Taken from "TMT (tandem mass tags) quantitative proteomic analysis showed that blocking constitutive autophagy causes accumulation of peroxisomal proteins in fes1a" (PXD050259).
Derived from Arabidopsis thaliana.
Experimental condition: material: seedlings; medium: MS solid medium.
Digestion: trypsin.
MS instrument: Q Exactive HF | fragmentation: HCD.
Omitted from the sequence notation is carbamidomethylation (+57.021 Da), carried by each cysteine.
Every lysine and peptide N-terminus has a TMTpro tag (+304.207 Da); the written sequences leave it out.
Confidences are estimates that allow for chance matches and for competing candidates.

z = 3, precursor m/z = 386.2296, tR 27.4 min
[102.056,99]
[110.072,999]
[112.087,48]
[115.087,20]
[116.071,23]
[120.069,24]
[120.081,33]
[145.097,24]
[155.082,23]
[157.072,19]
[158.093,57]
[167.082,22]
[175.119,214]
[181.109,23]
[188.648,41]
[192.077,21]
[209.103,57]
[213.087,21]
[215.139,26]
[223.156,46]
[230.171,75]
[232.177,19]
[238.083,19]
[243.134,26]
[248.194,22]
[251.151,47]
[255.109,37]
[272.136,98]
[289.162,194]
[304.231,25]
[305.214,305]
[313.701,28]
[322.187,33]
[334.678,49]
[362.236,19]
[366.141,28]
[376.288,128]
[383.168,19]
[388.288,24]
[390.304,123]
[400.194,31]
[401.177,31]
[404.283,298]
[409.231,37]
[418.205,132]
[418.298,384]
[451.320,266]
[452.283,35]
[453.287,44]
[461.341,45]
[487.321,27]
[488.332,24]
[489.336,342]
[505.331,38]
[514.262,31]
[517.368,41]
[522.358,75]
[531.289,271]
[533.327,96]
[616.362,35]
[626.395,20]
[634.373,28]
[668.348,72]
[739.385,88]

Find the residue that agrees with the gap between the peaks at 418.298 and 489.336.
The separation is 71.038, consistent with alanine (A) at residue mass 71.037.

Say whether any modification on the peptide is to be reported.
The answer is no.

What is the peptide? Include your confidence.
- LAHLENR	99%

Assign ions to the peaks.
mz,ion
110.072,imm(H)
418.298,b1
489.336,b2
305.214,whole tag
531.289,y4
175.119,y1
289.162,y2
418.205,y3
390.304,a1
102.056,imm(E)
272.136,y2-NH3
739.385,y6
668.348,y5
158.093,y1-NH3
209.103,AH internal
334.678,y5^2+
112.087,imm(R-NH3)
251.151,HL internal
223.156,HL-CO internal
461.341,a2
322.187,AHL internal
401.177,y3-NH3
514.262,y4-NH3
400.194,y3-H2O
313.701,b3^2+
243.134,LE internal
215.139,LE-CO internal
181.109,AH-CO internal
626.395,b3

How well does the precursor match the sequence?
The calculated m/z comes out at 386.2301, for an error of -1.3 ppm.

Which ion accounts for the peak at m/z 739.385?
The peak at m/z 739.385 belongs to y6, i.e. the last 6 residues (AHLENR), charge 1+.

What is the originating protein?
Trans-Golgi network-localized SYP41-interacting protein 1 (TNO1, F4I9A2), residues 210 to 216 (shared; other genes: 4).